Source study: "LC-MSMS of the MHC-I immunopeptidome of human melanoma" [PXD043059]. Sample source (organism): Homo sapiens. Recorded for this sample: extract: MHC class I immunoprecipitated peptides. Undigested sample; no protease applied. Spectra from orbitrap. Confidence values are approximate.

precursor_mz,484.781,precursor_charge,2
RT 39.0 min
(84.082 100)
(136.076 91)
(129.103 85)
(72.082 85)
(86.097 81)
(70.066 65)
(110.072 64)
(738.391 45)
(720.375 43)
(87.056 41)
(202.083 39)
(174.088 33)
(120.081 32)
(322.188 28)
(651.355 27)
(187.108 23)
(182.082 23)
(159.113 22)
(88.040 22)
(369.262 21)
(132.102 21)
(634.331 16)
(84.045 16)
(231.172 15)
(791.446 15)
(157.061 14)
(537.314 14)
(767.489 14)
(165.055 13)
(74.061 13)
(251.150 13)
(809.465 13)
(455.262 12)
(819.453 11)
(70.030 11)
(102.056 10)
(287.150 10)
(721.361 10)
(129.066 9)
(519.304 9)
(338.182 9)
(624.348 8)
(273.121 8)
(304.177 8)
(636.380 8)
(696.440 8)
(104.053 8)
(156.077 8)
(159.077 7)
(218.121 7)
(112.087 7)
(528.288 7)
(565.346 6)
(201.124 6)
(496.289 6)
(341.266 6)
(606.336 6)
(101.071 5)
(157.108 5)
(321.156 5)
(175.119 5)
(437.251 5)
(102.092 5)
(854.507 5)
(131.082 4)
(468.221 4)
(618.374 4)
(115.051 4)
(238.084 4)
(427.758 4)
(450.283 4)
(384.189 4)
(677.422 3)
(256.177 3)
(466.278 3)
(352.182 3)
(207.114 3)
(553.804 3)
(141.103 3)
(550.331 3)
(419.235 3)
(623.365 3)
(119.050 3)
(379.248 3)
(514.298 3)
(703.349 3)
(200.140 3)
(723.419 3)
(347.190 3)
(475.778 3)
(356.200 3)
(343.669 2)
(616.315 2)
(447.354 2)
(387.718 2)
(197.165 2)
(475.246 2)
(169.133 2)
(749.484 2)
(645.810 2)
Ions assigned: {"132.10": "y1 +L", "231.17": "y2 +V", "455.26": "y4 +HS", "696.44": "y6 +KL", "854.51": "y8 +SA", "427.76": "y8(2+)", "202.08": "b2 +NS", "273.12": "b3 +A", "514.30": "b5 +KL", "651.36": "b6 +H", "738.39": "b7 +S", "419.24": "b8(2+) +V", "437.25": "y4-18", "550.33": "y5-18", "384.19": "b4-17", "496.29": "b5-18", "634.33": "b6-17", "720.38": "b7-18", "721.36": "b7-17", "819.45": "b8-18", "87.06": "a1", "174.09": "a2", "623.37": "a6", "475.78": "precursor-18(2+)", "131.08": "int. SA-28", "159.08": "int. SA", "159.11": "int. SV-28", "187.11": "int. SV", "200.14": "int. AK", "251.15": "int. LH", "338.18": "int. LHS", "379.25": "int. KLH", "450.28": "int. AKLH", "466.28": "int. KLHS", "72.08": "imm V", "84.08": "imm K-17", "86.10": "imm L/I", "110.07": "imm H"}
Match: NSAKLHSVL
Confidence: 99%
Next best: none found
Modified residues: none
Elemental formula: C42H73N13O13
Backbone bonds with an ion: 7 of 8
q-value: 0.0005
From protein: Conserved oligomeric Golgi complex subunit 1 (COG1, Q8WTW3)
Position in protein: 604-612
Precursor neutral mass: 967.547 Da
Order not shown by the fragments: K4-L5